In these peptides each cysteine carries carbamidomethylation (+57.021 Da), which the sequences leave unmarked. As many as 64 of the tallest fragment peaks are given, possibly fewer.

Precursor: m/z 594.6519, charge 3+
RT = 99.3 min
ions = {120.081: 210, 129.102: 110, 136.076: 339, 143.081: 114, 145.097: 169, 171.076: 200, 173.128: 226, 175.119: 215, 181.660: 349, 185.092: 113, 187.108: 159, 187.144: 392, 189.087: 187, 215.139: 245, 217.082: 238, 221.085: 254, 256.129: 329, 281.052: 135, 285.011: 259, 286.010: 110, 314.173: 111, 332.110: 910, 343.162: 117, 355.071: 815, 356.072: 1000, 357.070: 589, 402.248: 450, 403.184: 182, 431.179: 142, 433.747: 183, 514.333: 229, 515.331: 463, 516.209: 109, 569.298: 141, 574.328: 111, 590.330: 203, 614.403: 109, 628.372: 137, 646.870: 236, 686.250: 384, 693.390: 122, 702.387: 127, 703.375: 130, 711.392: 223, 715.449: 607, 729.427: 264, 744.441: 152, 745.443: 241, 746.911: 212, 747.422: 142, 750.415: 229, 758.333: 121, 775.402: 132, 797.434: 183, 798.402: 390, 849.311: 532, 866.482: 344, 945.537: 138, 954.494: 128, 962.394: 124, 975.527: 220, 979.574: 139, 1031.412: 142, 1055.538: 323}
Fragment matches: [(175.119, "y1 +R"), (402.248, "y4 +GGL"), (614.403, "y6 +LV"), (729.427, "y7 +D"), (866.482, "y8 +H"), (433.747, "y8^2"), (979.574, "y9 +L"), (590.330, "y11^2 +AE"), (646.870, "y12^2 +L"), (711.392, "y13^2 +E"), (746.911, "y14^2 +A"), (797.434, "y15^2 +T"), (189.087, "b2 +ST"), (702.387, "y13-H2O^2"), (171.076, "b2-H2O"), (343.162, "b4-H2O"), (314.173, "AEL internal"), (403.184, "TTAE internal")]
Shortlist: {"STTAELAELHDLVGGLR": 0.95}
Mods: none; Chemical formula: C76H128N22O27; Calculated monoisotopic mass: 1780.9319 Da; Intensity explained: 23%; Cleavages seen: 11 of 16; Protein match: Uncharacterized protein Rv0250c (Rv0250c, O53672); Location: 2-18; Organism: Mycobacterium tuberculosis; Observed mass: 1780.934 Da; Residues the ladder does not order: S1-T2, A7-E8, L12-V13, G14-L16
Probable co-eluting peptide: TLVSNLVTGVTQGYTTK/3 at m/z 594.66, with b2 215.139, y5 569.298, b6 628.372, y7 798.402, y9 954.494, y10 1055.538

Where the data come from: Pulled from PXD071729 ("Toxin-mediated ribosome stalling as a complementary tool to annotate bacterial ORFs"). Taxon: Mycobacterium tuberculosis H37Rv. The sample was digested using trypsin. Acquisition instrument: Orbitrap Eclipse.